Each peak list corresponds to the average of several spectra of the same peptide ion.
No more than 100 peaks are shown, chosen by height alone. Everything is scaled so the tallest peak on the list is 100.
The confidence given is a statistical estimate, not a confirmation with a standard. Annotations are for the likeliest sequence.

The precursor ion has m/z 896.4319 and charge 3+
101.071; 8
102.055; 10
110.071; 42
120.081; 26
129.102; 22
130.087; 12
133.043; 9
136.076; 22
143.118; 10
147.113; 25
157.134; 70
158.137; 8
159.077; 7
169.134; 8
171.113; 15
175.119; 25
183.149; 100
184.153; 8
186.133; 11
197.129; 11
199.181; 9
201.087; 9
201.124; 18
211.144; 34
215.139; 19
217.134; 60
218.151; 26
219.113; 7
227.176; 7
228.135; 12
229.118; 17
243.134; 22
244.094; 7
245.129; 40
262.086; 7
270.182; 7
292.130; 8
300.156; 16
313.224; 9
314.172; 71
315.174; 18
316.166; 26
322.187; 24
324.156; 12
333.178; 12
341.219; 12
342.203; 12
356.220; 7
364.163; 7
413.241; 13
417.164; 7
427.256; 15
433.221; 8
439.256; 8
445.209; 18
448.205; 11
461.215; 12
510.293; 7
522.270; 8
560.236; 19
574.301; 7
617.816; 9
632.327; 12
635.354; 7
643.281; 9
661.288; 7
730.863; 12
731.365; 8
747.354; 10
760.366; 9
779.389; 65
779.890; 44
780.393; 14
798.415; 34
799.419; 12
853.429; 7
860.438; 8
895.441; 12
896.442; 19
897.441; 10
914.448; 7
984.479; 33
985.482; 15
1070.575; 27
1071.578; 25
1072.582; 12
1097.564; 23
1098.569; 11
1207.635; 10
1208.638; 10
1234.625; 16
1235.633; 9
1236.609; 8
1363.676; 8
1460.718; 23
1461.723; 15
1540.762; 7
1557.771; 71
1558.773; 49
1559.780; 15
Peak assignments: y1 +R = 175.119, y2 +F = 322.187, y4 +AE = 522.270, y5 +I = 635.354, y6 +Y = 798.415, y8 +AD = 984.479, y9 +L = 1097.564, y10 +H = 1234.625, y10^2 = 617.816, y11 +E = 1363.676, y12 +P = 1460.718, y12^2 = 730.863, y13 +P = 1557.771, y13^2 = 779.389, b2 +PI = 211.144, y3-18 = 433.221, a2 = 183.149, parent^3 = 896.442, internal LAD = 300.156, internal IAE = 314.172, internal PFA = 316.166, internal PPE = 324.156, internal PEH = 364.163, internal AEDT = 417.164, internal PFAE = 445.209, internal PPEH = 461.215, internal PFAED = 560.236, internal PPEHL = 574.301, internal PFAEDT = 661.288, imm(E) = 102.055, imm(H) = 110.071, imm(F) = 120.081, imm(C(cam)) = 133.043, imm(Y) = 136.076, a2 13C = 184.153, internal IAE 13C = 315.174, y12^2 13C = 731.365, y13^2 13C = 779.890, y13^2 13C2 = 780.393, y6 13C = 799.419, y8 13C = 985.482, y9 13C = 1098.569, y10 13C = 1235.633, y12 13C = 1461.723, y13 13C = 1558.773, y13 13C2 = 1559.780
First choice: PIPFAEDTC[+57.0215]VPPEHLADYIAEFR - confident, 99%
Mods: carbamidomethylation on C9; Matched intensity: 58%; Bond coverage: 12 of 22; Protein: D-2-hydroxyglutarate dehydrogenase (ydiJ, P77748); Taxon: Escherichia coli; Stretches of unproven order: P1-I2, P3-V10, A16-D17, A20-E21

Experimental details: Source species: Escherichia coli. These are HCD spectra.